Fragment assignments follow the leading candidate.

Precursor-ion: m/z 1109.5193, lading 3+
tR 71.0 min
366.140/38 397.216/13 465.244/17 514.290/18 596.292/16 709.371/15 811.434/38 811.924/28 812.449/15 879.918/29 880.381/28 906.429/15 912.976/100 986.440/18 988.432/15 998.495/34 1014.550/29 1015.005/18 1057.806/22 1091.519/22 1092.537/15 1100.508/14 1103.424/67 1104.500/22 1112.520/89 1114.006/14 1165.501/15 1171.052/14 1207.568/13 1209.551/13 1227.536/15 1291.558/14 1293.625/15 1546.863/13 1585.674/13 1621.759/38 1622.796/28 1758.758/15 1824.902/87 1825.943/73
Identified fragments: y8+ = 998.50 | y14+ = 1758.76 | y19++ = 1112.52 | y21++ = 1227.54 | b10+ = 988.43
Best candidate: GVSADDEAKDDPGVLVHSC[Carbamidomethyl]NFDHGLC[Carbamidomethyl]GWIR (confidence 0.60)
Neutral mass: 3325.536 Da

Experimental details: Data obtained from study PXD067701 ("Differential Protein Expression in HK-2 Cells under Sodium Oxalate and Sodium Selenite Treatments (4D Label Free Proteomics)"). The specimen is from Homo sapiens. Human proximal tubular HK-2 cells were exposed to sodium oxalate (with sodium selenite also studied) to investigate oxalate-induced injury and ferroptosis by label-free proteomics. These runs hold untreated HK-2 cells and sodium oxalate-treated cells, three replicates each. Sample details: strain: HK-2; material: cells; treatment: sodium oxalate. Proteins were subjected to digestion with trypsin. The peptide ions were fragmented by HCD; the mass spectrometer was Q Exactive.